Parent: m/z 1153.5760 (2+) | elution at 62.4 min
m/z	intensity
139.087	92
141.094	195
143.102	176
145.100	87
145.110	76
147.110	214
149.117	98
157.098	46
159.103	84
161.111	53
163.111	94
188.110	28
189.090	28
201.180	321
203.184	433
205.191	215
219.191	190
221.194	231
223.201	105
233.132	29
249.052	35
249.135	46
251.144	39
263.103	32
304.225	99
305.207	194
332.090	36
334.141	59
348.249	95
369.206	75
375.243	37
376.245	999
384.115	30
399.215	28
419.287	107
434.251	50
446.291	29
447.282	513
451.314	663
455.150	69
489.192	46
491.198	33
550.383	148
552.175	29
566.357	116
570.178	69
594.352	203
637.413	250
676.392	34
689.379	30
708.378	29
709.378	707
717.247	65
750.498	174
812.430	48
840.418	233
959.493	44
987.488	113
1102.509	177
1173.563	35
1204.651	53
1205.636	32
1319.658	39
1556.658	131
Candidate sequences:
1) (itraq8)-AAFDMFDAD(-h2o)GGGDISVK(itraq8)	toss-up, 45%
2) (itraq8)-AAFDMFDADGGGD(-h2o)ISVK(itraq8)	toss-up, 40%
The peaks do not settle the modification site.
Fragment annotation (first sequence): {"FD internal": 263.103, "a1": 348.249, "b1": 376.245, "a2": 419.287, "b2": 447.282, "y1": 451.314, "y2": 550.383, "a3": 566.357, "b3": 594.352, "y3": 637.413, "b4": 709.378, "y4": 750.498, "b5": 840.418, "a6": 959.493, "b6": 987.488, "b7": 1102.509, "b8": 1173.563, "y10": 1204.651, "y11": 1319.658, "b13": 1556.658}

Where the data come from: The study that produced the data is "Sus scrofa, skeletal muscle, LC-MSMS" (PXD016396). The sample material stems from Sus scrofa domesticus. Sample conditions: run type: fraction series; strain: Duroc x Landrace x Large White crossbred; material: longissimus dorsi skeletal muscle; multiplexed diets: control (1.31% lysine), lysine deficiency (0.83% lysine), lysine rescue, pooled reference; fraction: 14. The proteins had been digested by trypsin. Which instrument and fragmentation? Orbitrap Fusion and HCD.